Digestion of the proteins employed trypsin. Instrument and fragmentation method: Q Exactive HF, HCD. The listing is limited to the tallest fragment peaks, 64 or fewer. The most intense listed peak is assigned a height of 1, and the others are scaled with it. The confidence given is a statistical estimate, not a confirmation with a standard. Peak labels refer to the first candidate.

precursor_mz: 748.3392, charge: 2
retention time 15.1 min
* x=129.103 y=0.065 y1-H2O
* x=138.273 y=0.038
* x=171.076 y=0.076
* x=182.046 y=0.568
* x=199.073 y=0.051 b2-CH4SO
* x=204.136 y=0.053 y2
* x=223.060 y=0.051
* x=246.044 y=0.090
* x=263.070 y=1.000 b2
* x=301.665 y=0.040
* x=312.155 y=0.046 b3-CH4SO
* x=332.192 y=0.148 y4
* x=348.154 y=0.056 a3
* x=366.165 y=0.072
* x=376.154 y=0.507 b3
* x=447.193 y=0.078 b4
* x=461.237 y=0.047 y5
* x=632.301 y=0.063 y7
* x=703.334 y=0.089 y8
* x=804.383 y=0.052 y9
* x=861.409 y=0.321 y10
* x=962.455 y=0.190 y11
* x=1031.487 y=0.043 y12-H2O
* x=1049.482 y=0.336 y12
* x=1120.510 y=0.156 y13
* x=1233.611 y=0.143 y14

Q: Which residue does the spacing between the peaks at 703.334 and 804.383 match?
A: The peaks are 101.049 apart, matching threonine (T) with residue mass 101.048.

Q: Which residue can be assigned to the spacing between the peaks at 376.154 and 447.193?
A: The gap equals 71.039 and corresponds to alanine (A), which has a residue mass of 71.037.

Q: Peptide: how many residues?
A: Residues: 16.

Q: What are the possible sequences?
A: DM(ox)LASTGTAGNEGAGK
Conf.: 99%